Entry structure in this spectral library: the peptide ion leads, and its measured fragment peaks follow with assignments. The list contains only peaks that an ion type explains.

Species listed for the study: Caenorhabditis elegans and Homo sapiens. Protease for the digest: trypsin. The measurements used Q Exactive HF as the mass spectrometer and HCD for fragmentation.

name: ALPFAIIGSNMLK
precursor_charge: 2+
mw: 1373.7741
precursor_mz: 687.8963
mz: [104.053, 120.081, 129.103, 130.087, 147.113, 157.134, 185.129, 240.134, 242.187, 258.145, 260.197, 282.181, 316.166, 390.145, 500.292, 505.283, 592.317, 649.336, 762.420, 875.503, 946.542, 1093.612, 1190.654]
i: [37, 1000, 187, 123, 317, 202, 91, 54, 47, 42, 398, 34, 450, 35, 52, 39, 40, 219, 250, 133, 217, 95, 57]
assignment: ["immonium M", "immonium F", "y1-H2O", "y1-NH3", "y1", "a2", "b2", "int IGS-H2O", "y2-H2O", "int IGS", "y2", "b3", "y6-H2O++", "int GSNM", "b5", "y4", "y5", "y6", "y7", "y8", "y9", "y10", "y11"]
Confidence: near certain, 99%

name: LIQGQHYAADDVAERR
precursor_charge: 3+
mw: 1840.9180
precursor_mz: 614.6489
mz: [136.076, 158.092, 159.076, 166.114, 171.113, 175.119, 186.087, 187.071, 199.181, 214.155, 227.176, 242.150, 301.128, 315.688, 323.146, 355.232, 373.201, 500.224, 501.754, 514.270, 539.257, 576.949, 577.288, 583.285, 630.371, 651.811, 707.329, 715.841, 735.839, 744.354, 745.397, 799.380, 799.871, 808.383, 864.927, 985.466, 1002.498]
i: [178, 85, 81, 228, 112, 806, 96, 69, 1000, 72, 206, 141, 88, 567, 87, 116, 342, 126, 221, 103, 94, 79, 94, 419, 162, 403, 89, 112, 89, 973, 170, 215, 750, 691, 143, 88, 77]
assignment: ["immonium Y", "y1-NH3", "int AD-CO", "y2++", "int VA", "y1", "int QG", "int AD", "a2", "int IQ-CO", "b2", "int IQ", "int HY", "y5++", "int GQH", "b3", "y6++", "int QHYA", "y9++", "y4-NH3", "y14+++", "y15+++", "y15+++ isotope", "y10++", "y5", "y11++", "y12-NH3++", "y12++", "y13-NH3++", "y13++", "y6", "y14-H2O++", "y14-NH3++", "y14++", "y15++", "y9-NH3", "y9"]
Confidence: near certain, 99%